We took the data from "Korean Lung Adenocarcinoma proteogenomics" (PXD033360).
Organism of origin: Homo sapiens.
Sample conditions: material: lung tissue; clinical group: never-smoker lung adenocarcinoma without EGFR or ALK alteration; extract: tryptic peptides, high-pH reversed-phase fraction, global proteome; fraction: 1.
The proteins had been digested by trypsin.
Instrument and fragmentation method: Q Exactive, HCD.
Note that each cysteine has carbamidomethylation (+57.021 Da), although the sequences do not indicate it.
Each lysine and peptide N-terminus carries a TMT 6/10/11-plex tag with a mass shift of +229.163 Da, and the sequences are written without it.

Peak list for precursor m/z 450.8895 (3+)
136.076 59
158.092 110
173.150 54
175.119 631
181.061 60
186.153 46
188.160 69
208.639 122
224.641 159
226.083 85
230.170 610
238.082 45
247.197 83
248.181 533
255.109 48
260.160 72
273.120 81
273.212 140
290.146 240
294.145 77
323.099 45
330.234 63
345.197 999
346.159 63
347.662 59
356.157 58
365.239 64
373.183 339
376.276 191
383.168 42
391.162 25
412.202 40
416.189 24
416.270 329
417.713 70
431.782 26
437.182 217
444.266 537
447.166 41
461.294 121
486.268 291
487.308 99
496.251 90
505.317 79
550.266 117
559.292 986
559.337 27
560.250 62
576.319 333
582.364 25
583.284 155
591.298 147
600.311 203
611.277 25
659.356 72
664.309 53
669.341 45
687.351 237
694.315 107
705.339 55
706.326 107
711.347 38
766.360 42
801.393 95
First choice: DVDQNLM[Oxidation]DR
Conf.: 99%
Formula: C51[13C]4H92N15[15N]O21S
Theoretical neutral mass: 1349.6448 Da
Bonds covered: 8 of 8
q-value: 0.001
Protein: Laminin subunit gamma-1 (LAMC1, P11047)
Protein's organism: Homo sapiens
Precursor neutral mass: 1349.647 Da
Assigned peaks: 345.197 b1; 559.292 b3; 175.119 y1; 230.170 tag ion; 444.266 b2; 373.183 y3-CH4SO; 416.270 a2; 486.268 y4-CH4SO; 290.146 y2; 687.351 b4; 437.182 y3; 600.311 y5-CH4SO; 550.266 y4; 158.092 y1-NH3; 801.393 b5; 273.120 y2-NH3; 659.356 a4; 664.309 y5; 669.341 b4-H2O